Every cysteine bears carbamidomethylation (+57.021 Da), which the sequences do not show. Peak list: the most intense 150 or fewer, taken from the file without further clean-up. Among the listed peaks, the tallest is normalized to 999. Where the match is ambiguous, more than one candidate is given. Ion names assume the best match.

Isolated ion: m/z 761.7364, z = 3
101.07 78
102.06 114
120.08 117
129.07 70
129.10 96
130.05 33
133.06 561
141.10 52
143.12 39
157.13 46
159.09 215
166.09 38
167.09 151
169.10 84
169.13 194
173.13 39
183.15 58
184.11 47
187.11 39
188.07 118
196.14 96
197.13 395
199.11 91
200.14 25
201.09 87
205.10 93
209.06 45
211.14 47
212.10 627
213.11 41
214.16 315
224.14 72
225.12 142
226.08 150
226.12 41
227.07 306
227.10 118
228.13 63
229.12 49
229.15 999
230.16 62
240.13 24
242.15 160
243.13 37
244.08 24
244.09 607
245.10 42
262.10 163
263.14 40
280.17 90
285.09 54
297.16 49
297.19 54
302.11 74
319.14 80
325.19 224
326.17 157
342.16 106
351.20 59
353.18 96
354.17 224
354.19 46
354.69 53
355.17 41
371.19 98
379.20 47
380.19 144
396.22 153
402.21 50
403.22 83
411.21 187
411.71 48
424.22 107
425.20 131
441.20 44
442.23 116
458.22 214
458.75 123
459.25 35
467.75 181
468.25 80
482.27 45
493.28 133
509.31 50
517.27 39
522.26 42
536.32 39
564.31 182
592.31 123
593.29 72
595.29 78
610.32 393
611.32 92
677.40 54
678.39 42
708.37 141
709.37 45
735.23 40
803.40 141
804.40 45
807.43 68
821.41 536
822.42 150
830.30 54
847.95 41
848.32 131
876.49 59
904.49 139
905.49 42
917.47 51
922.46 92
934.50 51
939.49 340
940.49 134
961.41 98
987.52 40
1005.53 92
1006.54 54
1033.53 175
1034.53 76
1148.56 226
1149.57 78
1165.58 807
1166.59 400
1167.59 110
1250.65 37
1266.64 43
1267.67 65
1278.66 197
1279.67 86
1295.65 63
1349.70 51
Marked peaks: 133.06 -> y1+ +N, 262.10 -> y2+ +E, 458.22 -> y4+ +PV, 939.49 -> y8+, 1165.58 -> y10+ +PE, 1278.66 -> y11+ +L, 1349.70 -> y12+ +A, 242.15 -> b2+ +QI, 371.19 -> b3+ +E, 442.23 -> b4+ +A, 610.32 -> b6+ +PA, 821.41 -> b8+ +PN, 934.50 -> b9+ +L, 1005.53 -> b10+ +A, 244.09 -> y2-H2O+, 441.20 -> y4-NH3+, 922.46 -> y8-NH3+, 1148.56 -> y10-NH3+, 224.14 -> b2-H2O+, 225.12 -> b2-NH3+, 353.18 -> b3-H2O+, 354.17 -> b3-NH3+, 424.22 -> b4-H2O+, 425.20 -> b4-NH3+, 522.26 -> b5-NH3+, 592.31 -> b6-H2O+, 593.29 -> b6-NH3+, 803.40 -> b8-H2O+, 917.47 -> b9-NH3+, 987.52 -> b10-H2O+, 847.95 -> b16-H2O++, 904.49 -> b17-H2O++, 101.07 -> a1+, 214.16 -> a2+, 141.10 -> internal-AP-CO, 169.10 -> internal-AP, 169.13 -> internal-PV-CO, 183.15 -> internal-LP-CO, 184.11 -> internal-PN-CO, 197.13 -> internal-PV, 199.11 -> internal-PE-CO, 200.14 -> internal-NL-CO, 201.09 -> internal-EA, 211.14 -> internal-LP, 212.10 -> internal-PN, 227.10 -> internal-PE, 228.13 -> internal-NL, 229.12 -> internal-DI, 240.13 -> internal-APA, 243.13 -> internal-IE, 325.19 -> internal-PNL, 326.17 -> internal-DIP, 380.19 -> internal-PAPN, 396.22 -> internal-APNL, 482.27 -> internal-PRDI, 493.28 -> internal-PAPNL, 509.31 -> internal-PNLAL, 564.31 -> internal-PAPNLA, 595.29 -> internal-PEPRD, 678.39 -> internal-PRDIPV, 708.37 -> internal-PEPRDI, 102.06 -> imm(E), 213.11 -> internal-PN M+1, 245.10 -> y2-H2O+ M+1, 355.17 -> b3-NH3+ M+1, 611.32 -> b6+ M+1, 709.37 -> internal-PEPRDI M+1, 822.42 -> b8+ M+1, 940.49 -> y8+ M+1, 1006.54 -> b10+ M+1, 1149.57 -> y10-NH3+ M+1, 1166.59 -> y10+ M+1, 1167.59 -> y10+ M+2, 1279.67 -> y11+ M+1
Peptide: QIEAPAPNLALPEPRDIPVEN
Assignment confidence: 0.99
Chemical formula: C101H163N27O33 | Mass error: -1.4 ppm | Explained intensity: 67% | Backbone bonds with an ion: 12 of 20 | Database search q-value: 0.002 | Peptide ends: one end was not made by the enzyme | Order taken from the database: Q1-I2, P5-A6, P7-N8, P12-E13, P14-I17, P18-V19

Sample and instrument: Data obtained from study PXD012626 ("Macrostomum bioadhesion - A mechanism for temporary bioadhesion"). This sample is of Macrostomum lignano origin. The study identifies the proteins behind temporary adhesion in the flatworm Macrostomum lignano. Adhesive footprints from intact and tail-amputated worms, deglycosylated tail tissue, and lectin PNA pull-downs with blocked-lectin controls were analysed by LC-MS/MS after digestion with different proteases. The sample: strain: DV1; material: adhesive footprints. The proteins underwent chymotrypsin digestion. Spectra from Q Exactive, fragmentation method HCD.